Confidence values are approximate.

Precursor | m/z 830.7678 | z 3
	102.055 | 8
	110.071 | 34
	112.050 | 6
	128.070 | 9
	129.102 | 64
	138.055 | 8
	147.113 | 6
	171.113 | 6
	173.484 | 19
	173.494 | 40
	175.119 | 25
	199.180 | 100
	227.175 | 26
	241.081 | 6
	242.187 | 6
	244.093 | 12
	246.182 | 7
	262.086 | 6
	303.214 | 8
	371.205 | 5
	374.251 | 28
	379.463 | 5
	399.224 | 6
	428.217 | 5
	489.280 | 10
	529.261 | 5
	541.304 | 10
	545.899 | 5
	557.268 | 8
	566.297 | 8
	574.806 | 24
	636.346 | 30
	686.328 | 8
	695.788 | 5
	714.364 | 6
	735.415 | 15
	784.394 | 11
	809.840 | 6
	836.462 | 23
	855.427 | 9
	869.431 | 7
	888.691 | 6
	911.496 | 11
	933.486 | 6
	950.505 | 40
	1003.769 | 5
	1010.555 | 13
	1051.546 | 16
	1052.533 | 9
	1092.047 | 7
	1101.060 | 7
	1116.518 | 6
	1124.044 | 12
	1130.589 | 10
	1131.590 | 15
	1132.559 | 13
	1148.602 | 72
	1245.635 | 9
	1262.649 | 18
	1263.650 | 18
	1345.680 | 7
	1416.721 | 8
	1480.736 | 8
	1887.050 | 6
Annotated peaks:
175.119,y1
303.214,y2
374.251,y3
489.280,y4
636.346,y5
735.415,y6
836.462,y7
950.505,y8
1051.546,y9
1148.602,y10
574.806,y10++
1262.649,y11
1132.559,y21++
227.175,b2
399.224,b4
911.496,b9
1010.555,b10
933.486,y8-NH3
1130.589,y10-H2O
566.297,y10-NH3++
1345.680,y12-CH4SO
1416.721,y13-CH4SO
1124.044,y21-NH3++
869.431,b17-H2O++
199.180,a2
1245.635,parent++
171.113,int IG
244.093,int GDA
262.086,int M[+15.9949]N
371.205,int KNQ
1263.650,y11 13C
First choice: LIGDAAKNQVAM[+15.9949]NPTNTVFDAKR (99%)
Modifications: oxidation on M12
Chemical formula: C106H176N32O35S
Theoretical neutral mass: 2489.2697 Da
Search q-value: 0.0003
Species: Homo sapiens
Residues whose order the peaks leave open: G3-D4, A5-Q9, A11-M12

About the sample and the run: The sample is from Homo sapiens. Conditions of this sample: strain: SH-SY5Y; material: conditioned culture medium (secretome); genotype: wild type; medium: serum-free RPMI. Cleaved with trypsin. Acquired on Orbitrap Fusion with HCD.